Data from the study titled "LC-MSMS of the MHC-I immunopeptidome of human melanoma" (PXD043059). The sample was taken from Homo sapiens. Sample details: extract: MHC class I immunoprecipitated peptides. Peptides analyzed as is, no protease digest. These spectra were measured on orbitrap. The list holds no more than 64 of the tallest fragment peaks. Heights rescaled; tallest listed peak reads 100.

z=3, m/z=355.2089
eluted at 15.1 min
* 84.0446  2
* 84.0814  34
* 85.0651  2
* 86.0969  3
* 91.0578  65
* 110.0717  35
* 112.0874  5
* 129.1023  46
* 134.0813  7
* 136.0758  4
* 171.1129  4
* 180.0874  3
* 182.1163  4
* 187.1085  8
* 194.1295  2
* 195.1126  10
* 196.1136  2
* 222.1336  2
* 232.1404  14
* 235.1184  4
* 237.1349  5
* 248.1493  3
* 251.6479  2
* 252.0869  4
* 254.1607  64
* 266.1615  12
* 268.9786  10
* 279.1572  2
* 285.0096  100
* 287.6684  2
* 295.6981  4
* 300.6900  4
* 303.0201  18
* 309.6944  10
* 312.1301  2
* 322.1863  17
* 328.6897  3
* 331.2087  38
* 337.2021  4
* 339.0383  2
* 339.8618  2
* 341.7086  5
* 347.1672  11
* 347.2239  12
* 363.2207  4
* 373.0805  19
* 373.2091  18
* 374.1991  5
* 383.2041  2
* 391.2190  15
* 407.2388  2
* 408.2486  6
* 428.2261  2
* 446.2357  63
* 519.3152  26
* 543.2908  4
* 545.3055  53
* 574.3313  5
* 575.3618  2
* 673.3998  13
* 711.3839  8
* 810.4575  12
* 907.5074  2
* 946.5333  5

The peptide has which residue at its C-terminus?
It is valine (V).

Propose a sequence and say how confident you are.
RPHKVDGRV
How sure: 99%
Alternative assignments: none in contention

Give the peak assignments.
84.0814: immonium K-NH3, 110.0717: immonium H, 112.0874: immonium R-NH3, 187.1085: b3-H2O++, 196.1136: b3++, 235.1184: internal PH, 237.1349: b2-NH3+, 251.6479: b4-NH3++, 254.1607: b2+, 266.1615: internal HK, 300.6900: b5-H2O++, 309.6944: b5++, 328.6897: y6-NH3++, 331.2087: y3+, 337.2021: y6++, 363.2207: a3+, 373.2091: b3-H2O+, 391.2190: b3+, 428.2261: y4-H2O+, 446.2357: y4+, 519.3152: b4+, 545.3055: y5+, 673.3998: y6+, 810.4575: y7+, 907.5074: y8+, 946.5333: b8+

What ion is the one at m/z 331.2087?
At m/z 331.2087 the ion is y3+, which denotes the last 3 residues (GRV), charge 1+.